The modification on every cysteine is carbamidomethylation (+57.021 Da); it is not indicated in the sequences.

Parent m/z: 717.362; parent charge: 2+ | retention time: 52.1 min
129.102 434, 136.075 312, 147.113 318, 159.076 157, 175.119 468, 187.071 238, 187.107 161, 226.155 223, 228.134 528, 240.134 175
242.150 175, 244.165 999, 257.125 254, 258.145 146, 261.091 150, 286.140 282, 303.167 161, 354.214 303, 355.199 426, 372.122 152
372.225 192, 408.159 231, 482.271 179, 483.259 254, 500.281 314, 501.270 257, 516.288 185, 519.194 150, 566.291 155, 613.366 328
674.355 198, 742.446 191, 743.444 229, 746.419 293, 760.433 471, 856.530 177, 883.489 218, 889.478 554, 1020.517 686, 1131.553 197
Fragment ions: 147.11 (y(1)), 244.17 (y(2)), 372.23 (y(3)), 500.28 (y(4)), 613.37 (y(5)), 760.43 (y(6)), 889.48 (y(7)), 1020.52 (y(8)), 187.07 (b(2)), 286.14 (b(3)), 129.10 (y(1)-H2O), 226.16 (y(2)-H2O), 354.21 (y(3)-H2O), 355.20 (y(3)-NH3), 482.27 (y(4)-H2O), 483.26 (y(4)-NH3), 1131.55 (y(9)-NH3), 159.08 (a(2)), 258.15 (a(3)), 228.13 (int VQ), 242.15 (int IQ), 257.13 (int QQ), 261.09 (int ME), 408.16 (int MEF)
Match: ADVQMEFIQQPK
Assignment confidence: 99%
Alternatives: n/a
Chemical formula: C63H100N16O20S
Calculated monoisotopic mass: 1432.7021 Da
Taxon: Zalophus californianus
Order not shown by the fragments: A1-D2

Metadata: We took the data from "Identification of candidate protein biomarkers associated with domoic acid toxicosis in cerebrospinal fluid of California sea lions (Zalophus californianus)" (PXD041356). Species sampled: Zalophus californianus. Recorded for this sample: material: cerebrospinal fluid; setting: stranded animals in rehabilitation, collected post-mortem. Proteolysis: trypsin. Note that the instrument was Orbitrap Fusion Lumos.